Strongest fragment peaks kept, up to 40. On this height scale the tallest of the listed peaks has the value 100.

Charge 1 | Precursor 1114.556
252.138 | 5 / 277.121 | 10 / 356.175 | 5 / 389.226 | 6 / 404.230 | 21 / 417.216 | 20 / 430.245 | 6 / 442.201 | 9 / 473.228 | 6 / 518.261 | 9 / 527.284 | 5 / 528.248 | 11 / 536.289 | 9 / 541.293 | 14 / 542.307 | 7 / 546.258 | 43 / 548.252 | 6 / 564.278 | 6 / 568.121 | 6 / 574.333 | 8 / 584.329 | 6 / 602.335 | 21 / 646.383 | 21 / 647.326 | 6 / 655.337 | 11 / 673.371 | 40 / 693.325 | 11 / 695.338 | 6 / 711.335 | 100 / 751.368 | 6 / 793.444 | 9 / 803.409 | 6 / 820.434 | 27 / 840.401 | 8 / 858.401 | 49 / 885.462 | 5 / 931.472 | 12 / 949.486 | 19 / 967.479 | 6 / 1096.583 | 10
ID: KQFPTAFEF (almost certain, 99%)
Mods: none
Theoretical neutral mass: 1113.5495 Da
Matched intensity: 70%
Protein match: Myotubularin (MTM1, Q13496)
Precursor neutral mass: 1113.549 Da
Residues whose order the peaks leave open: K1-Q2, P4-T5
Fragment annotation: {"277.121": "y2-H2O", "404.230": "b3", "417.216": "int FPTA", "442.201": "y3", "546.258": "int PTAFE", "574.333": "a5", "584.329": "b5-H2O", "602.335": "b5", "673.371": "b6", "693.325": "y6-H2O", "711.335": "y6", "803.409": "b7-NH3", "820.434": "b7", "840.401": "y7-H2O", "858.401": "y7", "931.472": "b8-H2O", "949.486": "b8"}

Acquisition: Sample species: Homo sapiens. Sample details: material: pancreatic islets; clinical group: non-diabetic donor; treatment: none (untreated); extract: HLA class I-bound peptides (W6/32 immunoprecipitation). Proteolytic digestion was not part of the sample preparation. The instrument used was timsTOF SCP.